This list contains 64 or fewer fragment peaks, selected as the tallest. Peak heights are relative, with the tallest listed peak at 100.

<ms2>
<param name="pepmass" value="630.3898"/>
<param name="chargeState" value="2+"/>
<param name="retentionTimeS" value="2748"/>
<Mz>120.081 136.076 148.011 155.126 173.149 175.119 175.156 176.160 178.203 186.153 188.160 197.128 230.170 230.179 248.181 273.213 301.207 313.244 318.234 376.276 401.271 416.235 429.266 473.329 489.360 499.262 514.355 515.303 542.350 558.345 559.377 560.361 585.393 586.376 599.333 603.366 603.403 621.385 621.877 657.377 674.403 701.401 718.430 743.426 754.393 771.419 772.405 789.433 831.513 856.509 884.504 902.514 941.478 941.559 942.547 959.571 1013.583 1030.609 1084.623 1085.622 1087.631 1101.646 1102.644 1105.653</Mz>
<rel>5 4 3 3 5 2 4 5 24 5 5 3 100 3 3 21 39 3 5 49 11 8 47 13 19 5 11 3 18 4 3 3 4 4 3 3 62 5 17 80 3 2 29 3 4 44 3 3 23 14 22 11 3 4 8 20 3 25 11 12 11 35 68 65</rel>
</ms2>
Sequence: [TMT6plex]-AQLDNLK[TMT6plex], probability 99%
Modifications: a TMT 6/10/11-plex tag on the N-terminus and a TMT 6/10/11-plex tag on K7
Chemical formula: C50[13C]8H100N12[15N]2O16
Calculated monoisotopic mass: 1258.7651 Da
Mass error: -0.0 ppm
Matched intensity: 64%
Source protein: Phosphatidate phosphatase LPIN1 (Lpin1, Q91ZP3)
Location: 162-168
Neutral mass: 1258.765 Da
Residues the ladder does not order: none
Interpreted peaks: tag ion = 230.170; b4 = 657.377; y3 = 603.403; y1 = 376.276; b2 = 429.266; b5 = 771.419; b1 = 301.207; y4 = 718.430; y5 = 831.513; b6 = 884.504; a1 = 273.213; y6 = 959.571; y2 = 489.360; b3 = 542.350; p-NH3++ = 621.877; a6 = 856.509; a2 = 401.271; a3 = 514.355; y6-NH3 = 942.547; p-H2O++ = 621.385; y3-H2O = 585.393; b5-NH3 = 754.393; y3-NH3 = 586.376; y6-H2O = 941.559; a5 = 743.426; y4-NH3 = 701.401

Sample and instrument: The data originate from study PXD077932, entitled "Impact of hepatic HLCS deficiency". This sample is of Mus musculus origin. Sample conditions: run type: fraction series; material: liver; genotype: Hlcs floxed; time: 24 h fasted; tmt mix: eGFP-injected control and iCre-injected Hlcs liver knockout; fraction: 5. Cleavage enzyme: trypsin. Fragment spectra were generated by HCD and measured on Orbitrap Fusion Lumos.